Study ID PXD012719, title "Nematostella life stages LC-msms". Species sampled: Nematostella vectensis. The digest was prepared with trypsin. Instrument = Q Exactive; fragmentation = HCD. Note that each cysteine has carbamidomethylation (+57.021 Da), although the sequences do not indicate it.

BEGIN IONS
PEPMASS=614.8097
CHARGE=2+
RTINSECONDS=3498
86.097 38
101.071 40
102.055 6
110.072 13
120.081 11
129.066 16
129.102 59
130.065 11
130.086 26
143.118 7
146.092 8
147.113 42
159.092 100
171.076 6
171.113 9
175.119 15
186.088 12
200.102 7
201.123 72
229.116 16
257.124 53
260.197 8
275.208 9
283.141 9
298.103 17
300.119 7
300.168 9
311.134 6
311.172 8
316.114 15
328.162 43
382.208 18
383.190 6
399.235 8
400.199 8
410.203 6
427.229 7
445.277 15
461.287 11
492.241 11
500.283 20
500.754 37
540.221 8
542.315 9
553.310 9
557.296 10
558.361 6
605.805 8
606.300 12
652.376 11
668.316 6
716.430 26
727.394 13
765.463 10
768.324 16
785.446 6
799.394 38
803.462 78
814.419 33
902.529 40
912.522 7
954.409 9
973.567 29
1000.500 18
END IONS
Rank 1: DLWSHEWKK
Reliability: 0.99
Modifications: none | Elemental formula: C58H81N15O15 | Theoretical neutral mass: 1227.6037 Da | Mass error: +1.0 ppm | Matched intensity: 45% | Bond coverage: 7 of 8 | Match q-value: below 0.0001 | Observed mass: 1227.605 Da
Assigned peaks:
147.113  y1
275.208  y2
461.287  y3
727.394  y5
814.419  y6
1000.500  y7
500.754  y7^2
557.296  y8^2
229.116  b2
768.324  b6
954.409  b7
129.102  y1-H2O
130.086  y1-NH3
492.241  y7-NH3^2
201.123  a2
605.805  prec-H2O^2
606.300  prec-NH3^2
540.221  internal-WSHE
86.097  immonium L/I
102.055  immonium E
110.072  immonium H
159.092  immonium W